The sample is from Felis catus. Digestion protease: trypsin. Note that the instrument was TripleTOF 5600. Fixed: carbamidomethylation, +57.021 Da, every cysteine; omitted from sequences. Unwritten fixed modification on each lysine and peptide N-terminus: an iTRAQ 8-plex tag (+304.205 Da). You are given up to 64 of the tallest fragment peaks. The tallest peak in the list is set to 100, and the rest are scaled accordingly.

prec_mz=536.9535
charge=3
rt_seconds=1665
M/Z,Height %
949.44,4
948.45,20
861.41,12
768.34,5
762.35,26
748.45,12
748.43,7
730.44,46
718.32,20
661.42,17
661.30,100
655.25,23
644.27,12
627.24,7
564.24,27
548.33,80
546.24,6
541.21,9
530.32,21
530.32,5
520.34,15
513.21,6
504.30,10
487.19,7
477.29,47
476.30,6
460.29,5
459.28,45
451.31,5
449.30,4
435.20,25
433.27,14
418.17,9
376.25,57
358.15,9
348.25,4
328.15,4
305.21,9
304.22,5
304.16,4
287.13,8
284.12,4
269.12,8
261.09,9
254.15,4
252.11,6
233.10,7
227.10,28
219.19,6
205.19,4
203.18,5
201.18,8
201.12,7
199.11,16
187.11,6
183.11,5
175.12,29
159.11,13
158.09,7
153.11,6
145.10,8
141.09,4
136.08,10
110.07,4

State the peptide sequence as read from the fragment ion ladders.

The precursor is at m/z 536.9535, its charge is 3+, and its neutral mass is 1607.839 Da.

y ions: C-terminus first, starting mass water plus a proton (19.018):
y1 175.12: +156.10 = R
y2 304.16: +129.04 = E
y3 435.20: +131.04 = M
y4 564.24: +129.04 = E
y5 661.30: +97.06 = P
y6 762.35: +101.05 = T
y7 861.41: +99.06 = V
y8 948.45: +87.04 = S
What remains between the final y ion and the whole peptide (MH+)? 660.40 = unidentified residues

In the b series, reading runs from the N-terminus and begins at a proton (1.007):
b1 376.25: +375.24 = A with the terminal +304.21
b2 477.29: +101.04 = T
b3 548.33: +71.04 = A
b4 661.42: +113.09 = L/I
b5 748.45: +87.03 = S

The assignment is ATALSVTPEMER, and calculation gives its mass as 1607.850 Da. The masses do not tell L from I, so that choice is not read from the ladders.

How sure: confident
Assigned peaks: 158.09 [y1-NH3]; 159.11 [int. SV-CO]; 175.12 [y1]; 183.11 [int. LS-H2O]; 187.11 [int. SV]; 199.11 [int. TP]; 201.12 [int. LS]; 227.10 [int. PE]; 233.10 [int. EM-CO]; 261.09 [int. EM]; 287.13 [y2-NH3]; 304.16 [y2]; 348.25 [a1]; 358.15 [int. PEM]; 376.25 [b1]; 418.17 [y3-NH3]; 435.20 [y3]; 449.30 [a2]; 459.28 [b2-H2O]; 477.29 [b2]; 520.34 [a3]; 530.32 [b3-H2O]; 546.24 [y4-H2O]; 548.33 [b3]; 564.24 [y4]; 644.27 [y5-NH3]; 661.30 [y5]; 661.42 [b4]; 730.44 [b5-H2O]; 748.45 [b5]; 762.35 [y6]; 861.41 [y7]; 948.45 [y8]